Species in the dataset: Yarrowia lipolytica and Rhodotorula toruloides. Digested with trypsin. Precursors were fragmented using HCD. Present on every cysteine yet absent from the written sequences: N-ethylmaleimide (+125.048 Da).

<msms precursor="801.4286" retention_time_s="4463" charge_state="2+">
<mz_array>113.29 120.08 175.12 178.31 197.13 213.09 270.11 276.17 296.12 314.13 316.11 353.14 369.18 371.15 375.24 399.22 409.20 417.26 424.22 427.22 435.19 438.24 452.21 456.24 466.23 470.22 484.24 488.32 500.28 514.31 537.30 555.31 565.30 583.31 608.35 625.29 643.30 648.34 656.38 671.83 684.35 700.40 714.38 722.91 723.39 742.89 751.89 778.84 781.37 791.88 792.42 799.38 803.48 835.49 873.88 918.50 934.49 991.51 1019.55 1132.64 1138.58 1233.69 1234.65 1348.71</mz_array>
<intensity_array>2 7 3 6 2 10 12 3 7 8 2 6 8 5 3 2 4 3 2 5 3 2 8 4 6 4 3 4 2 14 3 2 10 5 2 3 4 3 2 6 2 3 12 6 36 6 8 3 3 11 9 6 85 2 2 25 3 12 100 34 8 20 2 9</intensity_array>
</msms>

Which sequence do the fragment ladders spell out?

The precursor m/z of 801.4286 at charge 2+ translates to a neutral mass of 1600.843 Da.

y fragments, read from the C-terminus, starting with one water and one proton (19.018):
y1 175.12: +156.10 = R
y2 276.17: +101.05 = T
y3 375.24: +99.07 = V
y4 488.32: +113.08 = L/I
y? 803.48: +315.16 = a gap, left open
y? 918.50: +115.02 = D
y? 1019.55: +101.05 = T
y? 1132.64: +113.09 = L/I
y? 1233.69: +101.05 = T
y? 1348.71: +115.02 = D
From the final y ion to the full peptide (MH+): 253.14 = perhaps P + R (order unknown)

b series (read from the N-terminus; start 1.007, a proton):
b? 369.18: +368.17 = a gap, left open
b? 470.22: +101.04 = T
b? 583.31: +113.09 = L/I
b? 684.35: +101.04 = T
b? 799.38: +115.03 = D

These singly charged ions give only part of the sequence: <gap 253.14>DTLTD<gap 315.16>LVTR. Leu and Ile weigh the same, so both are written L.

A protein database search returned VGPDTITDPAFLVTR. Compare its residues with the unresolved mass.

- VGP: calculated 253.143, observed 253.14
- PAF: calculated 315.158, observed 315.16
Whole peptide: calculated 1600.846 Da, measured 1600.843.

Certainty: confident
Annotated peaks: immonium F at 120.08, y1 at 175.12, internal-PD at 213.09, internal-GPD at 270.11, y2 at 276.17, internal-PDT-18 at 296.12, internal-PDT at 314.13, b4 at 369.18, internal-GPDT at 371.15, y3 at 375.24, internal-PDTI at 427.22, b5-18 at 452.21, b5 at 470.22, y4 at 488.32, a6 at 555.31, b6-18 at 565.30, b6 at 583.31, y11-18(2+) at 608.35, b7 at 684.35, y13-18(2+) at 714.38, y13(2+) at 723.39, y14-18(2+) at 742.89, y14(2+) at 751.89, b8-18 at 781.37, precursor-18(2+) at 792.42, b8 at 799.38, y7 at 803.48, y8 at 918.50, y9 at 1019.55, y10 at 1132.64, y11 at 1233.69, y12 at 1348.71
Probable co-eluting peptide: EEGFFGSFWPGGRK, charge 2, m/z 800.88; its peaks: b3 at 316.11, y4 at 417.26, y5 at 514.31, y8 at 934.49, y9 at 991.51, y10 at 1138.58